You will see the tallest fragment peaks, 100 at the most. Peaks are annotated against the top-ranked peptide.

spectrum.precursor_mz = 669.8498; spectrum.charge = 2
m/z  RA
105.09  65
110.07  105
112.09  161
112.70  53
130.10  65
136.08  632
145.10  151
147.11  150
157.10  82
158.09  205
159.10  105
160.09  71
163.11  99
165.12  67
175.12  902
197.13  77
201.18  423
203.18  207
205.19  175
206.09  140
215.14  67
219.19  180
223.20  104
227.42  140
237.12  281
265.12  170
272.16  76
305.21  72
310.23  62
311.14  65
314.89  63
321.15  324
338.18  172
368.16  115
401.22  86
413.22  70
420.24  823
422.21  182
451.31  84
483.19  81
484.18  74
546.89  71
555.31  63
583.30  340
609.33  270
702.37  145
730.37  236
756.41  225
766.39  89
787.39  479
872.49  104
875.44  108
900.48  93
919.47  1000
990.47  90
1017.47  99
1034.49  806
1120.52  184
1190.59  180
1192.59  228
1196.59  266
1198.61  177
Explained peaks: 175.12 is y1 +R | 338.18 is y2 +Y | 609.33 is y5 +GLT | 756.41 is y6 +F | 919.47 is y7 +Y | 420.24 is b1 +(+304.21)-D | 583.30 is b2 +Y | 730.37 is b3 +F | 787.39 is b4 +G | 900.48 is b5 +L | 158.09 is y1-NH3 | 321.15 is y2-NH3 | 422.21 is y3-NH3 | 555.31 is a2 | 702.37 is a3 | 197.13 is internal-LT-H2O | 215.14 is internal-LT | 237.12 is internal-TY-CO | 265.12 is internal-TY | 311.14 is internal-YF | 368.16 is internal-YFG | 112.09 is R-NH3 immonium | 136.08 is Y immonium | 305.21 is whole tag
Interpretation: (+304.21)-DYFGLTYR (very high)
Modifications: an iTRAQ 8-plex tag on the N-terminus | Share of listed intensity explained: 57% | Cleavages seen: 7 of 7 | Order not shown by the fragments: none

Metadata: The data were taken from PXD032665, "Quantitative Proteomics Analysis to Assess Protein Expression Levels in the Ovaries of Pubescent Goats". The specimen is from Capra hircus. Sample details: strain: Anhui white goat; material: ovary; itraq mix: prepubertal and pubertal ovaries. Proteins were cut into peptides with trypsin. MS used: Q Exactive HF.